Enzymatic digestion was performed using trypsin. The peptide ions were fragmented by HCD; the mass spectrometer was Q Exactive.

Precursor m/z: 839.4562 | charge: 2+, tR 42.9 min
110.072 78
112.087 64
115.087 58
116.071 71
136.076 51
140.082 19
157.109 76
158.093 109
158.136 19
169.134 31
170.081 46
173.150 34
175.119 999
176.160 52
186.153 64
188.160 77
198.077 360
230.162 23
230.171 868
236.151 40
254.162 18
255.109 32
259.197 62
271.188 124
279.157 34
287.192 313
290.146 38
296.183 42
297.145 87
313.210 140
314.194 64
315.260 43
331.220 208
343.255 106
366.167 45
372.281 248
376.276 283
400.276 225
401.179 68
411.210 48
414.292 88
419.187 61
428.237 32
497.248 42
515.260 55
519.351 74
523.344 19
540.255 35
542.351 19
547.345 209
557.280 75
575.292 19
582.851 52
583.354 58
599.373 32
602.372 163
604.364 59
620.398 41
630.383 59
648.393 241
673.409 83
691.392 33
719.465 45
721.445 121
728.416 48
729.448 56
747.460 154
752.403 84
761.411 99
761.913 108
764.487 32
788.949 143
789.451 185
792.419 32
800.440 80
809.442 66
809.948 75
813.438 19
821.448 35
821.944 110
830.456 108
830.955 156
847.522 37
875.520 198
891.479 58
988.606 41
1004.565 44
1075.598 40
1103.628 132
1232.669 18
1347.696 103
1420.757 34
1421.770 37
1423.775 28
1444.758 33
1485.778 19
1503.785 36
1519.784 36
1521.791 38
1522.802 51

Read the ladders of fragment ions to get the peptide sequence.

The precursor m/z of 839.4562 at charge 2+ translates to a neutral mass of 1676.898 Da.

y series (read from the C-terminus; start 19.018, water plus a proton):
y1 175.119: +156.101 = R
y2 331.220: +156.101 = R
y4 575.292: +244.072 = a gap (could be D + E, or M(+15.99) + P, in either order)
MH+ minus the last y ion: 1102.61 = a gap (residues unknown)

b ladder (N-terminus first), start = proton (1.007):
b1 287.192: +286.185 = G with the terminal +229.16
b2 400.276: +113.084 = L/I
b3 547.345: +147.069 = F
b4 648.393: +101.048 = T
b5 747.460: +99.067 = V
b6 875.520: +128.060 = Q
b7 988.606: +113.086 = L/I
b8 1103.628: +115.022 = D
b9 1232.669: +129.041 = E
b10 1347.696: +115.027 = D
Beyond the last b ion, up to the whole peptide (MH+, less water): 312.20 = tentatively R + R

The matched peptide is [+229.1629]-GIFTVQIDEDRR, calculated mass 1676.905 Da. Caveat: nothing in these steps tells L from I.

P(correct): 90%
Assigned peaks:
112.09	immonium R-NH3
157.11	y1-H2O
158.09	y1-NH3
175.12	y1
230.17	intact tag
259.20	a1
287.19	b1
313.21	y2-H2O
314.19	y2-NH3
331.22	y2
372.28	a2
400.28	b2
401.18	internal EDR
428.24	y3-H2O
519.35	a3
547.35	b3
557.28	y4-H2O
575.29	y4
620.40	a4
630.38	b4-H2O
648.39	b4
719.47	a5
729.45	b5-H2O
747.46	b5
752.40	b11^2+
830.46	precursor-H2O^2+
830.96	precursor-NH3^2+
847.52	a6
875.52	b6
988.61	b7
1103.63	b8
1232.67	b9
1347.70	b10